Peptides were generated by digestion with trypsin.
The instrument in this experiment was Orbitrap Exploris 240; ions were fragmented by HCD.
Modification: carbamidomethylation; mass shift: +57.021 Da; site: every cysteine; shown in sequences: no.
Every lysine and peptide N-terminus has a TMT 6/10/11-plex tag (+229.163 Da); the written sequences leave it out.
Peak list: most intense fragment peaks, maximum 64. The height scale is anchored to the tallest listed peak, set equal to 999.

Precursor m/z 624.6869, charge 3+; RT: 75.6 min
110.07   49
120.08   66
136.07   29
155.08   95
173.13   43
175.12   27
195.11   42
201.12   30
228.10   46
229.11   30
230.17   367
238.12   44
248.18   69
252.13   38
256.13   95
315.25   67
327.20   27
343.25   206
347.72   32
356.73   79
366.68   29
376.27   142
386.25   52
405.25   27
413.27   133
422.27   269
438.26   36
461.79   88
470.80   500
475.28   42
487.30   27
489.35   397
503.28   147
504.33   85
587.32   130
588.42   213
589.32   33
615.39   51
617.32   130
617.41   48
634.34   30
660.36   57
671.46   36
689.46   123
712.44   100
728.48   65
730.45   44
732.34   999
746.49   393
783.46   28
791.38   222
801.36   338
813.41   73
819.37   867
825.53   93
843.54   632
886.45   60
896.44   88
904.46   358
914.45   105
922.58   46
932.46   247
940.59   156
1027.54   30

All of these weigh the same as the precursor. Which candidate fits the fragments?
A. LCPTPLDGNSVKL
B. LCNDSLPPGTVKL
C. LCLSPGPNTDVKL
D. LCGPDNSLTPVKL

Answer: B
Looking at matched b and y ions, we get 4 for A, 14 for B, 4 for C and 4 for D.

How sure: 0.99
Assigned peaks: PG internal at 155.08 | SL-CO internal at 173.13 | PP internal at 195.11 | SL internal at 201.12 | whole tag at 230.17 | PGT-H2O internal at 238.12 | PPG internal at 252.13 | PGT internal at 256.13 | a1+ at 315.25 | b1+ at 343.25 | y6-H2O++ at 413.27 | y6++ at 422.27 | y7-H2O++ at 461.79 | y7++ at 470.80 | a2+ at 475.28 | y2+ at 489.35 | b2+ at 503.28 | y3+ at 588.42 | a3+ at 589.32 | GTVK internal at 615.39 | b3+ at 617.32 | y4-H2O+ at 671.46 | y4+ at 689.46 | PGTVK internal at 712.44 | y5-H2O+ at 728.48 | b4+ at 732.34 | y5+ at 746.49 | a5+ at 791.38 | b5-H2O+ at 801.36 | b5+ at 819.37 | y6-H2O+ at 825.53 | y6+ at 843.54 | a6+ at 904.46 | b6-H2O+ at 914.45 | y7-H2O+ at 922.58 | b6+ at 932.46 | y7+ at 940.59